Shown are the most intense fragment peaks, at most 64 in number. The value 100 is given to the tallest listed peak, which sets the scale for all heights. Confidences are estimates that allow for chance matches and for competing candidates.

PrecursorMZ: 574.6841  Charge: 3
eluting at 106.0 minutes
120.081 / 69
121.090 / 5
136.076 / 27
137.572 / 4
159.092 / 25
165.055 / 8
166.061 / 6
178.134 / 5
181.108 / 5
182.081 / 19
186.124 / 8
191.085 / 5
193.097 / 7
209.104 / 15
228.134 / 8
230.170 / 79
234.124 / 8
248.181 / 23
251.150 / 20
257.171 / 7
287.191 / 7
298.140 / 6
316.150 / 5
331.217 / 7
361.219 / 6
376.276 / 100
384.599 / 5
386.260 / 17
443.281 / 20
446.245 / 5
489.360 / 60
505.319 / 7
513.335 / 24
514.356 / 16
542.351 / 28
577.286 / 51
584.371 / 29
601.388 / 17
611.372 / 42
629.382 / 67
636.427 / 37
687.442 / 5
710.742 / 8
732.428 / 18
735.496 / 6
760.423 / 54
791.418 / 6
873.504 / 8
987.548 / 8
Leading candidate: (+229.16)-GVGVSMLNVFLK(+229.16)
How sure: 99%
Could also be: nothing close
Molecular formula: C74[13C]8H138N16[15N]2O19S
Calculated mass: 1721.0315 Da
Mass error: -0.6 ppm
Intensity explained: 65%
Bonds covered: 11 of 11
Observed mass: 1721.030 Da
Cleavage: one end was not made by the enzyme
Ion assignments:
- imm F, 120.081
- int(LN), 228.134
- whole tag, 230.170
- b1, 287.191
- y1, 376.276
- b2, 386.260
- b3, 443.281
- y2, 489.360
- a4, 514.356
- b4, 542.351
- a5, 601.388
- b5-H2O, 611.372
- b5, 629.382
- y3, 636.427
- a6, 732.428
- y4, 735.496
- b6, 760.423
- b7, 873.504
- b8, 987.548

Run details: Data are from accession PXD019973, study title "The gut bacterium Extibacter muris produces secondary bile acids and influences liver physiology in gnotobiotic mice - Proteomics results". Species: Mus musculus. Proteolysis: trypsin. The experiment used Q Exactive HF as its mass spectrometer.